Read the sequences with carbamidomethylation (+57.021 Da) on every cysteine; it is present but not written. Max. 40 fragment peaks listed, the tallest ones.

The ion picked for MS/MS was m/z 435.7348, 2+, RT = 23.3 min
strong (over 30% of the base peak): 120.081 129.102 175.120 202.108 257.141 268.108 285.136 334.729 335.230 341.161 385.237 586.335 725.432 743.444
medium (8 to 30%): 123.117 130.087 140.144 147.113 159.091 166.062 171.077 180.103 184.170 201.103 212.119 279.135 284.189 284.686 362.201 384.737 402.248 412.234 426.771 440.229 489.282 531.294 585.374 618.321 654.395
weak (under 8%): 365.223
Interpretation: FHPGWVK
Probability correct: 98%
Calculated mass: 869.4548 Da | Mass error: +0.3 ppm | Intensity explained: 38% | Bonds covered: 4 of 6 | Neutral mass: 869.455 Da | Order not fixed by the main ion series: G4-V6
Fragment matches: 147.11 (y1); 489.28 (y4); 586.34 (y5); 362.20 (y6(2+)); 285.14 (b2); 129.10 (y1-18); 130.09 (y1-17); 257.14 (a2); 341.16 (int. PGW); 440.23 (int. PGWV); 120.08 (imm F); 159.09 (imm W)

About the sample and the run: The protein sample was treated with trypsin for digestion. For these measurements the instrument was LTQ Orbitrap Elite and fragmentation was done by HCD.